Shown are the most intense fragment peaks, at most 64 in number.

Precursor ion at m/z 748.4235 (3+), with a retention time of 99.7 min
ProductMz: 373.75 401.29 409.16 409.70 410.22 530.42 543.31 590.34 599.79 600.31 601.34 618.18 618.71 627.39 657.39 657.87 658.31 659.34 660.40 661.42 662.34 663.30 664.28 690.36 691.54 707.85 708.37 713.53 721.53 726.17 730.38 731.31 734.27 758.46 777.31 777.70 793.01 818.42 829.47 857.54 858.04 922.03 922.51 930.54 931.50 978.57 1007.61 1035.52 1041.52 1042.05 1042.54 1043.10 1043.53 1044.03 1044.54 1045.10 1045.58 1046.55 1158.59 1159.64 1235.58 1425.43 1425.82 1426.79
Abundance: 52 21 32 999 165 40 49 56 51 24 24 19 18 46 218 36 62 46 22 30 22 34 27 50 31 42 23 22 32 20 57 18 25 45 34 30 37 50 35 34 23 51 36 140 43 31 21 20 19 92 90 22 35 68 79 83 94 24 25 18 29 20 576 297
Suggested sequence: [+304.2071]-LREDPGLIDTAVEEILR (confident)
PTMs: a TMTpro tag on the N-terminus | Calculated monoisotopic mass: 2242.2494 Da | Mass error: -0.3 ppm | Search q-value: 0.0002 | Protein match: Putative cytochrome P450 hydroxylase (KY5_0292c, A0A291Q0P5) | Location: 281-297 | Precursor neutral mass: 2242.249 Da | Residues whose order the peaks leave open: L1-D4, P5-L7, L16-R17
Fragment assignments: y3 401.29; b4++ 409.70; y4 530.42; b7++ 543.31; b8++ 599.79; b9++ 657.39; b10++ 707.85; y13++ 713.53; y6 758.46; b12++ 793.01; b4 818.42; y7 829.47; b13++ 857.54; b14++ 922.03; y8 930.54; y8 isotope 931.50; b15++ 978.57; y9 1045.58; y9 isotope 1046.55; y10 1158.59; y10 isotope 1159.64; y13 1425.82; y13 isotope 1426.79

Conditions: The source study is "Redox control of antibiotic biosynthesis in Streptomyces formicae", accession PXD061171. Species sampled: Streptomyces formicae. Sample details: material: whole-cell biomass; medium: SFM agar; time: 5 days growth. Digested with trypsin. Spectra were recorded on Orbitrap Eclipse using CID fragmentation. Fragment m/z values are accurate only to about 0.5.